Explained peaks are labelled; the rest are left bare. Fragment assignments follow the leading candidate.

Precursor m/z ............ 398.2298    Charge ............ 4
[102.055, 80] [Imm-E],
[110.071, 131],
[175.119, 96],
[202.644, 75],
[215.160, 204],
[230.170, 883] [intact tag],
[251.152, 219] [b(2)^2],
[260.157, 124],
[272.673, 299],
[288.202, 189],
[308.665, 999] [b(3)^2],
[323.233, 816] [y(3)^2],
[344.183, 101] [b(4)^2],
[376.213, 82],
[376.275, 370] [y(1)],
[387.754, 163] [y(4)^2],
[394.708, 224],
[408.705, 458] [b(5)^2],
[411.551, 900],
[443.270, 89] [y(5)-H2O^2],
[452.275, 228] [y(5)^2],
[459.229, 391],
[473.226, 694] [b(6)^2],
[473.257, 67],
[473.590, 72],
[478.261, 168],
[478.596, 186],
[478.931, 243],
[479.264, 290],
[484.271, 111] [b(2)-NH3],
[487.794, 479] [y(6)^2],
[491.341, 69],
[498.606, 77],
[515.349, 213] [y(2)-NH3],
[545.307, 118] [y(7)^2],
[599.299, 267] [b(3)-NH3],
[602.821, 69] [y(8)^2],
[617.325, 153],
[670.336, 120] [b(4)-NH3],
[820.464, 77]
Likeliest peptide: [TMT6plex]-RDDAEEIRK[TMT6plex]
How sure: secure
Modified residues: a TMT 6/10/11-plex tag on the N-terminus and a TMT 6/10/11-plex tag on K9 | Elemental formula: C61[13C]8H118N18[15N]2O22 | Theoretical neutral mass: 1588.8939 Da | Mass error: -2.4 ppm | Protein: GTPase rac-like protein (CTHT_0013050, G0S1B9) | Species: Chaetomium thermophilum | Measured neutral mass: 1588.890 Da

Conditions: The sample was obtained from Thermochaetoides thermophila. The sample: strain: CGMCC 3.17990; material: mycelium; medium: CCM medium; time: 3 days growth; temperature: 30, 50 and 55 °C mixed in one TMT set; fraction: 5. The peptides result from digestion with trypsin. Fragmentation was carried out by HCD, with Q Exactive Plus as the instrument.